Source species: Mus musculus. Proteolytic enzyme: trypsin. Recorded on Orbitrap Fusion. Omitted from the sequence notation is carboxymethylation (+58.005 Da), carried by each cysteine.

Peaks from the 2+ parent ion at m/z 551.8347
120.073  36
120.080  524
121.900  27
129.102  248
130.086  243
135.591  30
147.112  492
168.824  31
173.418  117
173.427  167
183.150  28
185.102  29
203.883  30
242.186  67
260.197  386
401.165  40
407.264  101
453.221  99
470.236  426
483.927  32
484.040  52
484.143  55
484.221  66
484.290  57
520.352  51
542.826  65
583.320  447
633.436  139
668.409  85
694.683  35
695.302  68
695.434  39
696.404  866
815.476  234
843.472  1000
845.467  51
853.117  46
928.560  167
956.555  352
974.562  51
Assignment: [Formyl]-RGLDLLFLK, 0.85
Mods: formylation on the N-terminus | Precursor error: +0.2 ppm | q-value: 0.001 | Precursor neutral mass: 1101.655 Da | Residues the ladder does not order: G2-D4
Peaks accounted for: 843.472 (b7) | 696.404 (b6) | 120.080 (imm F) | 147.112 (y1) | 583.320 (b5) | 470.236 (b4) | 260.197 (y2) | 956.555 (b8) | 129.102 (y1-H2O) | 130.086 (y1-NH3) | 815.476 (a7) | 928.560 (a8) | 633.436 (y5) | 407.264 (y3) | 668.409 (a6) | 242.186 (y2-H2O) | 542.826 (precursor-H2O++) | 520.352 (y4) | 185.102 (b1)